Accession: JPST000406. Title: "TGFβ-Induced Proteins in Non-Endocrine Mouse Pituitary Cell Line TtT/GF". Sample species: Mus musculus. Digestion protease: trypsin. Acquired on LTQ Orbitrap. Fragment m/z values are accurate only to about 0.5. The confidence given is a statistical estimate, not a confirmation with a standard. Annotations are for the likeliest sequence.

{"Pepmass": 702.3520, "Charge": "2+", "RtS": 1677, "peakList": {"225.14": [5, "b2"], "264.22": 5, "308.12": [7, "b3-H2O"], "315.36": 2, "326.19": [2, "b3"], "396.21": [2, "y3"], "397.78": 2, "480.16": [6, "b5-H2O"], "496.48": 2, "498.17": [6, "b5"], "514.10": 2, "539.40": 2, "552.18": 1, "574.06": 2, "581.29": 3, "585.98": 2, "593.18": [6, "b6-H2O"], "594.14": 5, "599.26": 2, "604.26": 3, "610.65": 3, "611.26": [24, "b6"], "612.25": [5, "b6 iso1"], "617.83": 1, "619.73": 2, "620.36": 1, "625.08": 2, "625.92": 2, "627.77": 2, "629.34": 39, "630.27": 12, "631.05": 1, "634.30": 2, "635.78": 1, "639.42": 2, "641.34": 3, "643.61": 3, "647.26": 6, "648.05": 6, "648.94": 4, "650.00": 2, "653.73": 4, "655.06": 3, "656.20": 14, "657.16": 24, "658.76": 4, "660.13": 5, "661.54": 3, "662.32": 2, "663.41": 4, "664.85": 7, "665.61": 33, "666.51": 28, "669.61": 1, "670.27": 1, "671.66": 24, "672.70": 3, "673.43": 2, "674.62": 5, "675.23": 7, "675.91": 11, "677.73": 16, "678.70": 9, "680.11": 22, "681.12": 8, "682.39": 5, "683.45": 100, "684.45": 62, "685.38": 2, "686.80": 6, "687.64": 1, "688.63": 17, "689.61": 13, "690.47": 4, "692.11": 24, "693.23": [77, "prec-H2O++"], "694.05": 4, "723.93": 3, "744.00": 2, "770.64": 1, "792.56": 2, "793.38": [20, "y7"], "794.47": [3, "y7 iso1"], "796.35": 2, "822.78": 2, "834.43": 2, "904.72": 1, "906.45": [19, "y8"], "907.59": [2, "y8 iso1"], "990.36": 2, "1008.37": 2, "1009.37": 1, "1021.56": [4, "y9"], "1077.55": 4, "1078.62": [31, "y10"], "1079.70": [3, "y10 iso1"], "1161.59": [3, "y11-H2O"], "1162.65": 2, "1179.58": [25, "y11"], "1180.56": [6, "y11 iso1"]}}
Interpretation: SHTGDLSPNVQSR[+6.0201]
Match confidence: 0.99
PTMs: a heavy SILAC label on R13
Molecular formula: C50[13C]6H92N20O22
Monoisotopic mass: 1402.6896 Da
Precursor mass error: -0.1 ppm
Share of listed intensity explained: 29%
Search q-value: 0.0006
Taxon: Mus musculus